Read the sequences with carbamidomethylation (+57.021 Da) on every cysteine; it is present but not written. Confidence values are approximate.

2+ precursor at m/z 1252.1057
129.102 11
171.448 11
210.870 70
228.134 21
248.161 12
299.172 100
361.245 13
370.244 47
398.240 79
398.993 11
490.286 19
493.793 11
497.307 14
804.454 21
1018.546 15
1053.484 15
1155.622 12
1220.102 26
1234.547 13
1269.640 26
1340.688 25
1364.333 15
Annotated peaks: 248.161: y2, 361.245: y3, 490.286: y4, 804.454: y7, 1018.546: y9, 1155.622: y10, 1269.640: y12, 1340.688: y13, 1053.484: y20++, 228.134: b3, 299.172: b4, 398.240: b5, 497.307: b6, 1234.547: b13, 129.102: a2, 370.244: a5, 1220.102: parent-CH4SO++
Peptide: GVAAVVGCSNM(ox)TAGGHDVNTVELTK
Assignment confidence: 0.90
Chemical formula: C102H171N31O38S2
Explained intensity: 80%
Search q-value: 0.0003
Protein match: Carbon monoxide dehydrogenase (cooS, Q18CR1)
Residues: 439-463
Observed mass: 2502.197 Da

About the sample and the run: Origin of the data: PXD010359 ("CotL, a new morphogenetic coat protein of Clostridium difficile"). Sample source (organism): Clostridioides difficile 630. Recorded for this sample: strain: 630; material: spores; extract: total spore proteins, urea 8 M. Peptides were produced with trypsin as the protease. Spectra were recorded on Q Exactive HF using HCD fragmentation.